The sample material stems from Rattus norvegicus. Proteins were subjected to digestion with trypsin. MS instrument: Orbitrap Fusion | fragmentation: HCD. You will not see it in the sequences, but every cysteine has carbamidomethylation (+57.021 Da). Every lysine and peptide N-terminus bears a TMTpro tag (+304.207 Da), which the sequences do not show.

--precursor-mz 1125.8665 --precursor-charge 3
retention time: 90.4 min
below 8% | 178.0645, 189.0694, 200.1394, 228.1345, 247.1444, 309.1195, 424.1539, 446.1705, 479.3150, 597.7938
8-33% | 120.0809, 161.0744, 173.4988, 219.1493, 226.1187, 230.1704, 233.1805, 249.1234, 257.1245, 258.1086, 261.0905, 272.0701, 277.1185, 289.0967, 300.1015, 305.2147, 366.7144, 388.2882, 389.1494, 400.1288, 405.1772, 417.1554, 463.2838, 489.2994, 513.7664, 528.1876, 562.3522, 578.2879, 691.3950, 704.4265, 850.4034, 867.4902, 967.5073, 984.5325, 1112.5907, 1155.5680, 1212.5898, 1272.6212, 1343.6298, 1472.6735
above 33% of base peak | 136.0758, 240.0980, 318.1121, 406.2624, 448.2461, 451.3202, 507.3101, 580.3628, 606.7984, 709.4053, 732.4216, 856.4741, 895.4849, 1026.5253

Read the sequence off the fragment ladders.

The precursor ion (m/z 1125.8665, charge 3+) has a neutral mass of 3374.578 Da.

y fragments, read from the C-terminus, starting with one water and one proton (19.018):
y1 451.3202: +432.3024 = K(+304.21)
y2 580.3628: +129.0426 = E
y3 709.4053: +129.0425 = E
y4 856.4741: +147.0688 = F
y5 984.5325: +128.0584 = Q
y6 1112.5907: +128.0582 = Q
y7 1272.6212: +160.0305 = C(+57.02)
Remainder from the last y ion to MH+: 2102.96 = a stretch that the mass alone does not identify

b series, reading in from the N-terminus, initial value a proton (1.007):
b1 406.2624: +405.2551 = T with the terminal +304.21
b2 507.3101: +101.0477 = T
b4 732.4216: +225.1115 = a gap that could be P + Q
b5 895.4849: +163.0633 = Y
b6 1026.5253: +131.0404 = M
b7 1155.5680: +129.0427 = E
b8 1212.5898: +57.0218 = G
b9 1343.6298: +131.0400 = M
b10 1472.6735: +129.0437 = E

Joining the ladders at b 1472.6735 and y 1272.6212: 631.30 = a stretch that the mass alone does not identify

Reading, N- to C-terminus: TT<225.1115>YMEGME<631.30>CQQFEEK (unresolved stretches are given as masses).

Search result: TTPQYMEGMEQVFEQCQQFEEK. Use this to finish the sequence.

PQ accounts for the 225.1115 gap (calc. 225.111).
QVFEQ accounts for the 631.30 gap (calc. 631.297).
Its calculated mass is 3374.575 Da, and the precursor gives 3374.578.

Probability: 99%
Assigned peaks:
120.0809 → imm. F
136.0758 → imm. Y
161.0744 → internal GM-CO
189.0694 → internal GM
200.1394 → internal QV-CO
219.1493 → internal VF-CO
226.1187 → internal PQ
228.1345 → internal QV
240.0980 → internal EQ-H2O
247.1444 → internal VF
249.1234 → internal FE-CO
257.1245 → internal QQ
258.1086 → internal EQ
261.0905 → internal ME
277.1185 → internal FE
289.0967 → internal QC
300.1015 → internal MEG-H2O
305.2147 → whole tag
318.1121 → internal MEG
389.1494 → internal MEQ
405.1772 → internal FEQ
406.2624 → b_1
417.1554 → internal QCQ
424.1539 → internal YME
446.1705 → internal GMEQ
451.3202 → y_1
479.3150 → a_2
489.2994 → b_2-H2O
507.3101 → b_2
562.3522 → y_2-H2O
580.3628 → y_2
691.3950 → y_3-H2O
704.4265 → a_4
709.4053 → y_3
732.4216 → b_4
856.4741 → y_4
867.4902 → a_5
895.4849 → b_5
967.5073 → y_5-NH3
984.5325 → y_5
1026.5253 → b_6
1112.5907 → y_6
1155.5680 → b_7
1212.5898 → b_8
1272.6212 → y_7
1343.6298 → b_9
1472.6735 → b_10